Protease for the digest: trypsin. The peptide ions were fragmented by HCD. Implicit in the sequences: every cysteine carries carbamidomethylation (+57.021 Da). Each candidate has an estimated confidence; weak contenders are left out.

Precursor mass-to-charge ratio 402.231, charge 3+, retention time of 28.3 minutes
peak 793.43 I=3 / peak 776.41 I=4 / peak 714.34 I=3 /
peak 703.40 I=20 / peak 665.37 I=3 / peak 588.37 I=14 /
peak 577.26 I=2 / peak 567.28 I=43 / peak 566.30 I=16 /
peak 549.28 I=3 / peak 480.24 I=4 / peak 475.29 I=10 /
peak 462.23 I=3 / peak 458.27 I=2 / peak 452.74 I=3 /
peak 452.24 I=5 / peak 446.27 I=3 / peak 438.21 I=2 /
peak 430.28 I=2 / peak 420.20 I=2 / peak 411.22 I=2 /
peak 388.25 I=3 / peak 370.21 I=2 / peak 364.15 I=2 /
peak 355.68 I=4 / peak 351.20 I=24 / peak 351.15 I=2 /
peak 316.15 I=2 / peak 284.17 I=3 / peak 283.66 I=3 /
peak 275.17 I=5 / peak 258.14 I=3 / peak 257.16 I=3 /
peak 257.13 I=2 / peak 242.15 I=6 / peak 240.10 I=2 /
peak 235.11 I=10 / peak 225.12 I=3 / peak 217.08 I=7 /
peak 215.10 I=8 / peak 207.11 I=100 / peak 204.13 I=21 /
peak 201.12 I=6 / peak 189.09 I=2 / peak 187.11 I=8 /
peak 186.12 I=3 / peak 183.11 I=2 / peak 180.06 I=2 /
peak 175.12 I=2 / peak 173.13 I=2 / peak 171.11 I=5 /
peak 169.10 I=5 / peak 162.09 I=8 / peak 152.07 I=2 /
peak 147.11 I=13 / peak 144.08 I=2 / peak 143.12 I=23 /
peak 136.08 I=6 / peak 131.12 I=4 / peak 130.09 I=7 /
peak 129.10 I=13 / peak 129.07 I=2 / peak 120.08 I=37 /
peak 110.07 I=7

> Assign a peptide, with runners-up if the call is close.
1. GLLQQVPNAHK (confident)

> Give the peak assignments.
imm(H): 110.07
y1-H2O: 129.10
y1-NH3: 130.09
a2: 143.12
y1: 147.11
b2: 171.11
y5++: 283.66
y2: 284.17
y8-NH3++: 452.74
y5-NH3: 549.28
y5: 566.30
y6: 665.37
y7: 793.43